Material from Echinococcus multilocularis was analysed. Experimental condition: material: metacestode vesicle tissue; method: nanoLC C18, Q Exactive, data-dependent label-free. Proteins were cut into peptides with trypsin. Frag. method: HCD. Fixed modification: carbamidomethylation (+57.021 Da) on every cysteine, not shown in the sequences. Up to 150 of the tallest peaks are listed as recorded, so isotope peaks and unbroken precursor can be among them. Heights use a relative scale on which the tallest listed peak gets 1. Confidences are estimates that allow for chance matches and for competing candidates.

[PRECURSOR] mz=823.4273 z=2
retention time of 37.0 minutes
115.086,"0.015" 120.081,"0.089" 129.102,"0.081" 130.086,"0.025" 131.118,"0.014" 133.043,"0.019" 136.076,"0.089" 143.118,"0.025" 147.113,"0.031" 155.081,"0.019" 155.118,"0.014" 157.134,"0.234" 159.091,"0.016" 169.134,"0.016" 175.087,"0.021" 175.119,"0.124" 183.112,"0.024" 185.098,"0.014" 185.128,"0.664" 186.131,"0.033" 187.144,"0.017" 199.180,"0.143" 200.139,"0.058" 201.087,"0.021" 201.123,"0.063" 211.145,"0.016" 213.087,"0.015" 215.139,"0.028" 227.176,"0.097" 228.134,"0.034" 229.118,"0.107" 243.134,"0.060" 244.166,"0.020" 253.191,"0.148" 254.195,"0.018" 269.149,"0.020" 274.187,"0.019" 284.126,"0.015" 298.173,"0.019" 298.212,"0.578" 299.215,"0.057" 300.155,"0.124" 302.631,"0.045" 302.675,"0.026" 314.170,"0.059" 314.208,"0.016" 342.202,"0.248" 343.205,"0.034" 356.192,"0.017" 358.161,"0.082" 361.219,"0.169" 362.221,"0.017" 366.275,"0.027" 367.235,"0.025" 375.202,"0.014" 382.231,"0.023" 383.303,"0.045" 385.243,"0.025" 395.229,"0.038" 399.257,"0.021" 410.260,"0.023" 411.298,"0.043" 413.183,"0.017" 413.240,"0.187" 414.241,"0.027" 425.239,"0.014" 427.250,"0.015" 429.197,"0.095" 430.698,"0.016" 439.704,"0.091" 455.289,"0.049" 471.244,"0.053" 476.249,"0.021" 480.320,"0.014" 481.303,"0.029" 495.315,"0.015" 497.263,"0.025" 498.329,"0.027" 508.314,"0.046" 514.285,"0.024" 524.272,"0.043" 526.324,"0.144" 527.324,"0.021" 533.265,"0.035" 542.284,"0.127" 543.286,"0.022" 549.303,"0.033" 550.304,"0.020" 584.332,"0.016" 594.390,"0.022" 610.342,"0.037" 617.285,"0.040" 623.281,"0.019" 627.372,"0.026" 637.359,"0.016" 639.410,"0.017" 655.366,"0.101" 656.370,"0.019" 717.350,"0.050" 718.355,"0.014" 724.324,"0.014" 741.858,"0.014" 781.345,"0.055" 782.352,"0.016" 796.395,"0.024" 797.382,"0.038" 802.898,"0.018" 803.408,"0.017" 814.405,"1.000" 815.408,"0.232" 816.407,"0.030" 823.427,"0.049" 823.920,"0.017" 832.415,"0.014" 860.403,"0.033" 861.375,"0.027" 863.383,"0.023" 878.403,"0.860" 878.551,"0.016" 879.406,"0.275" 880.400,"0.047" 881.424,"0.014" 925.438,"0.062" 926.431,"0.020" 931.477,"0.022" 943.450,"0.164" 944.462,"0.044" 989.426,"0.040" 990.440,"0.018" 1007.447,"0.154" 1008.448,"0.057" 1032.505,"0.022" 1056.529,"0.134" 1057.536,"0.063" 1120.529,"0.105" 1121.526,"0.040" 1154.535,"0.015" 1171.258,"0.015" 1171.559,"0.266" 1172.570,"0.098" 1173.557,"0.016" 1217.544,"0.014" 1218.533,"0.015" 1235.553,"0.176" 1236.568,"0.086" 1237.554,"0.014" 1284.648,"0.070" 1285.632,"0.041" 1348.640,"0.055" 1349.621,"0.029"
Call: ALLIDLEPGTM[Oxidation]DSVR
P(correct): 0.99
PTMs: oxidation on M11
Monoisotopic mass: 1644.8393 Da
Mass error: +0.5 ppm
Explained intensity: 71%
Cleavages seen: 13 of 14
Measured neutral mass: 1644.840 Da
Order not shown by the fragments: A1-L2
Annotation:
155.08 internal-PG
157.13 a(2)
175.12 y(1)
185.13 b(2)
186.13 b(2) M+1
199.18 internal-LL-CO
201.12 internal-ID-CO
215.14 internal-LE-CO
227.18 internal-LL
229.12 internal-ID
243.13 internal-LE
274.19 y(2)
284.13 internal-EPG
298.21 b(3)
299.22 b(3) M+1
342.20 internal-LID
343.21 internal-LID M+1
358.16 internal-DLE
361.22 y(3)
362.22 y(3) M+1
383.30 a(4)
411.30 b(4)
430.70 y(8)-H2O(2+)
439.70 y(8)(2+)
455.29 internal-LLID
471.24 internal-IDLE
476.25 y(4)
498.33 a(5)
508.31 b(5)-H2O
526.32 b(5)
527.32 b(5) M+1
623.28 y(5)
639.41 b(6)
717.35 y(7)-CH4SO
718.36 y(7)-CH4SO M+1
724.32 y(6)
781.35 y(7)
782.35 y(7) M+1
814.41 y(8)-CH4SO
815.41 y(8)-CH4SO M+1
816.41 y(8)-CH4SO M+2
823.43 p(2+)
861.38 y(8)-NH3
878.40 y(8)
879.41 y(8) M+1
943.45 y(9)-CH4SO
989.43 y(9)-H2O
1007.45 y(9)
1008.45 y(9) M+1
1056.53 y(10)-CH4SO
1057.54 y(10)-CH4SO M+1
1120.53 y(10)
1121.53 y(10) M+1
1171.56 y(11)-CH4SO
1172.57 y(11)-CH4SO M+1
1217.54 y(11)-H2O
1218.53 y(11)-NH3
1235.55 y(11)
1284.65 y(12)-CH4SO
1285.63 b(12)
1348.64 y(12)